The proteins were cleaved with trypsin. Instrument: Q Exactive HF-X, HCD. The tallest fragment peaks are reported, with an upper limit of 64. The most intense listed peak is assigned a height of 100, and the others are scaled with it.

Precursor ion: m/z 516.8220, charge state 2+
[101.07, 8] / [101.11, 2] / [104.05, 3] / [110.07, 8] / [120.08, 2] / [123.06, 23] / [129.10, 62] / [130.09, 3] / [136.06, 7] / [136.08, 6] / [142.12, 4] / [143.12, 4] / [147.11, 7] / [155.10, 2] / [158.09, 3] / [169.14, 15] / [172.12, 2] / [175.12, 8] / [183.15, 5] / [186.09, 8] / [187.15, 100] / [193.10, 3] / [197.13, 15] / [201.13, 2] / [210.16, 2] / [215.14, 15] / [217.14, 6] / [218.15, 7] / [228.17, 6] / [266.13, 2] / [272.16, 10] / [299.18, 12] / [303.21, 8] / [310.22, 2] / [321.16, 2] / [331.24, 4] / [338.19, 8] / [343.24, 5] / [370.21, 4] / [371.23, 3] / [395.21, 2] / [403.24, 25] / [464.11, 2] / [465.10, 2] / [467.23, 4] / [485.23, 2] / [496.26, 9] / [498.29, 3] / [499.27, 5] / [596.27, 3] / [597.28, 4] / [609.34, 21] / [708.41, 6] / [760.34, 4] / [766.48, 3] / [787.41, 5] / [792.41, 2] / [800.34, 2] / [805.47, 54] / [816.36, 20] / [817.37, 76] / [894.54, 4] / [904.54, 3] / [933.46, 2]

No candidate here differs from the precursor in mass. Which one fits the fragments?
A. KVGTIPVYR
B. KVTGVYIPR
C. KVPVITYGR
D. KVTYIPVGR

C - KVPVITYGR. Matches among the b and y ions: 6 for A, 5 for B, 9 for C and 5 for D.

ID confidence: 0.95
Peak identities: y1 at 175.12 | y3 at 395.21 | y4 at 496.26 | y5 at 609.34 | y6 at 708.41 | y7 at 805.47 | y7++ at 403.24 | y8 at 904.54 | b2 at 228.17 | y1-NH3 at 158.09 | b2-H2O at 210.16 | a1 at 101.11 | internal PVI at 310.22 | imm Y at 136.08
Probably co-isolated: TIGYEEYR [z=2] - b2 at 215.14 | b3 at 272.16 | y2 at 338.19 | y3 at 467.23 | y4 at 596.27 | y6 at 816.36